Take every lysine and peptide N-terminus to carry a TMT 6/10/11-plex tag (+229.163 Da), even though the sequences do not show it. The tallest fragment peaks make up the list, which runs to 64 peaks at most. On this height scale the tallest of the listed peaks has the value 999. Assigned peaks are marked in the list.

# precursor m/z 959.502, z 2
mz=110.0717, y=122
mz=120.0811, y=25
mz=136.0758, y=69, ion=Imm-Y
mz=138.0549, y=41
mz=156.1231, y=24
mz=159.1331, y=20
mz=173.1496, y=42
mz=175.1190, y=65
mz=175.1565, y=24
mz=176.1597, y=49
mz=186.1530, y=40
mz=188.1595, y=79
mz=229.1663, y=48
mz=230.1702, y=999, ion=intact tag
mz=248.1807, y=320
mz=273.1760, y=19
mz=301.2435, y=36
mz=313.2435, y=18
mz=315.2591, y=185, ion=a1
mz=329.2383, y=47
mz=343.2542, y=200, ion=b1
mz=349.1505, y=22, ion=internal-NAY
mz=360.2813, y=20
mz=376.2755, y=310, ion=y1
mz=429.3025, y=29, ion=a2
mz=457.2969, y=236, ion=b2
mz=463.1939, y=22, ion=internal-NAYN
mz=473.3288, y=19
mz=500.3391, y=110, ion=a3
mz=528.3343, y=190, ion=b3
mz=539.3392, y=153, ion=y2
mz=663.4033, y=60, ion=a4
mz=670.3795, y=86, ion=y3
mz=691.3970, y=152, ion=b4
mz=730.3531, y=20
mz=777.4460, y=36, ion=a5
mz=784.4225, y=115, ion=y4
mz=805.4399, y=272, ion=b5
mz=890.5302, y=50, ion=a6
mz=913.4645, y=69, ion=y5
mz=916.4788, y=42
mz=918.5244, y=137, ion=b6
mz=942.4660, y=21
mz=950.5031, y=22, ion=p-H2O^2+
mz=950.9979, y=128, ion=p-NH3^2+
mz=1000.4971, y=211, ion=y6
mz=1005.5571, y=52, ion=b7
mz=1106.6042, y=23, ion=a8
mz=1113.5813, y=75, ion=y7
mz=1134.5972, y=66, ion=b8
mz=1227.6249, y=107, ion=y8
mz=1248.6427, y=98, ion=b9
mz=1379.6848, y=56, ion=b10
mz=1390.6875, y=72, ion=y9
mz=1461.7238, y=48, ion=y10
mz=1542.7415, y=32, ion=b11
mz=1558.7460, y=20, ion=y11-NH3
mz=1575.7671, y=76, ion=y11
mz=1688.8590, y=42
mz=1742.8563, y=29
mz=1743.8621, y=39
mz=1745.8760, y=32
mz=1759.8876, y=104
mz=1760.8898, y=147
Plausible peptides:
* LNAYNISENMYK, secure, 99%
Chemical formula: C80[13C]8H138N18[15N]2O25S; Calculated monoisotopic mass: 1917.0072 Da; Bond coverage: 11 of 11; Neutral mass: 1916.989 Da; Order not shown by the fragments: none

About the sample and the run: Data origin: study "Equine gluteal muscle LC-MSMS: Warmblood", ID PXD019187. Organism(s): Equus caballus. The study asks which molecular changes drive myofibrillar myopathy (MFM) in Warmblood horses. Gluteus medius biopsies from 5 MFM and 4 control Warmblood horses were profiled by TMT10 quantitative proteomics alongside a separate mRNA-seq dataset. Sample conditions: strain: Warmblood; material: gluteus medius muscle; mixed groups: myofibrillar myopathy and control horses in one TMT10 set; extract: RIPA buffer protein extract, tryptic peptides. Enzyme used for proteolysis: trypsin. Measurements were performed with Q Exactive HF as the instrument.